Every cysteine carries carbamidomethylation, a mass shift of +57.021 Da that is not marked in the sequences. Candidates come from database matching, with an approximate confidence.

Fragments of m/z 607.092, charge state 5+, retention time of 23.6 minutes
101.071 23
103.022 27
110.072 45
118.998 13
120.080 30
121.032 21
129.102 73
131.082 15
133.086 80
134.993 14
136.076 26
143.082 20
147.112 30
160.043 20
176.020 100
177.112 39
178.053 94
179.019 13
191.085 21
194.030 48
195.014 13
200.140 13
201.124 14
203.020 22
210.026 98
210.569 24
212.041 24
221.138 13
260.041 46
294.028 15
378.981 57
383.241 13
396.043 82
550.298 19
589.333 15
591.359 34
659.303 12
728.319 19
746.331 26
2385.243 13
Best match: KAEESNSAQTLSHDGGFFNRLEDDVHK
Chance of being right: 60%
Other possibilities: other (40%)
Observed mass: 3030.424 Da
Fragment ions: y1 (147.112); y3 (383.241); b2 (200.140); b6 (659.303); b7 (746.331); y1-H2O (129.102); b7-H2O (728.319); Q immonium (101.071); H immonium (110.072); F immonium (120.080)

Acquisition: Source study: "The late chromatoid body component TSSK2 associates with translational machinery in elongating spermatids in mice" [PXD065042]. Sample species: Mus musculus. The study asks what the late chromatoid body does in elongating mouse spermatids, by identifying proteins that interact with its marker kinase TSSK2. TSSK2 complexes were immunoprecipitated from adult mouse testis lysate in two replicates and compared with a control mouse IgG immunoprecipitation by LC-MS/MS. The sample: strain: C57BL/6; material: testis lysate; treatment: anti-TSSK2 immunoprecipitation; extract: co-immunoprecipitation on Protein G beads. Protein digestion was performed with trypsin. How were the spectra acquired? On Q Exactive HF, using HCD.